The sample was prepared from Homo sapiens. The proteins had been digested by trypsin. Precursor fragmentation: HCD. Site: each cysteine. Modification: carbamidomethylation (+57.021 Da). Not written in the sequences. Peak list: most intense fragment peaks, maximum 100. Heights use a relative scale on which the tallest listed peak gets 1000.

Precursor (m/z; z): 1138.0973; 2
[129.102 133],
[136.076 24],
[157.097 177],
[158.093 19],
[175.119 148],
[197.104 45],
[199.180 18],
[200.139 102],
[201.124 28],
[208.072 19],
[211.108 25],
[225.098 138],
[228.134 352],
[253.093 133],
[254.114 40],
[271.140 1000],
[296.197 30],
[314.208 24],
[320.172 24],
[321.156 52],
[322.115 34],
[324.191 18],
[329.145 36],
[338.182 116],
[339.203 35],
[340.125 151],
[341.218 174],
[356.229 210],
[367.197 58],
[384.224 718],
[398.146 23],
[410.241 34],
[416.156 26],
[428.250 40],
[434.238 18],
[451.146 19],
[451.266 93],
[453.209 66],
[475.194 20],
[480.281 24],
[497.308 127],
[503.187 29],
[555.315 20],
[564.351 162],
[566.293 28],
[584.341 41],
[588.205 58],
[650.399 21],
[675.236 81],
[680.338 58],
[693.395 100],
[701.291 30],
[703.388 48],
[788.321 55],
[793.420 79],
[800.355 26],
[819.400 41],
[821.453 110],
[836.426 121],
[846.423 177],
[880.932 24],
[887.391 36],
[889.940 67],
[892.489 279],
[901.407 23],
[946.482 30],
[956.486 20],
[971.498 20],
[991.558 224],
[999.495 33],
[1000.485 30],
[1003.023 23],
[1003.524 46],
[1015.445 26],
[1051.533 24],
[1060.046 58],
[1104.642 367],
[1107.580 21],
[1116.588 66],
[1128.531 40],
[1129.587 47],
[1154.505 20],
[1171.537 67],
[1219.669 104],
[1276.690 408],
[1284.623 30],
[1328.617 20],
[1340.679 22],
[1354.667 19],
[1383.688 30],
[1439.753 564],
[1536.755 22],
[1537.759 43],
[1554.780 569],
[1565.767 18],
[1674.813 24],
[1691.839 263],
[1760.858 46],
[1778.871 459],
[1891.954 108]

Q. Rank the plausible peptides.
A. [Carbamyl]-INLLSHDYGDIVAQELLYR
Confidence: 90%
Lower-ranked matches: nothing close

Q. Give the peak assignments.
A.
a1	129.102
imm(Y)	136.076
b1	157.097
y1-17	158.093
y1	175.119
internal-SH-28	197.104
internal-NL-28	200.139
internal-LS	201.124
internal-SH	225.098
internal-NL	228.134
internal-HD	253.093
b2-17	254.114
b2	271.140
internal-LLS-18	296.197
internal-LLS	314.208
y2-18	320.172
y2-17	321.156
internal-SHD-18	322.115
internal-AQE	329.145
y2	338.182
internal-SHD	340.125
internal-NLL	341.218
a3	356.229
b3-17	367.197
b3	384.224
internal-HDY	416.156
internal-NLLS	428.250
y3-17	434.238
internal-DYGD	451.146
y3	451.266
internal-LSHD	453.209
b4-17	480.281
b4	497.308
internal-SHDY	503.187
y4	564.351
b5	584.341
y5	693.395
b6-18	703.388
b7-17	819.400
y6	821.453
b7	836.426
y14(2+)	846.423
y15-18(2+)	880.932
y15(2+)	889.940
y7	892.489
y16(2+)	946.482
a8	971.498
y8	991.558
b8	999.495
y17(2+)	1003.023
y17(2+) M+1	1003.524
y18-17(2+)	1051.533
y18(2+)	1060.046
y9	1104.642
b10-17	1154.505
b10	1171.537
y10	1219.669
y11	1276.690
b11	1284.623
b12	1383.688
y12	1439.753
y13-17	1537.759
y13	1554.780
b14-17	1565.767
y14-17	1674.813
y14	1691.839
y15-18	1760.858
y15	1778.871
y16	1891.954

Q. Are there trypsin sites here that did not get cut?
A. None were missed.

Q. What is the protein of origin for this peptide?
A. Mesoderm-specific transcript homolog protein (MEST, Q5EB52), residues 141 to 159.

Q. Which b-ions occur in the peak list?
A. b1, b2, b3, b4, b5, b7, b8, b10, b11 and b12.

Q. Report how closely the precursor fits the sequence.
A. The theoretical value, m/z 1138.0895, yields a relative error of +6.9 ppm.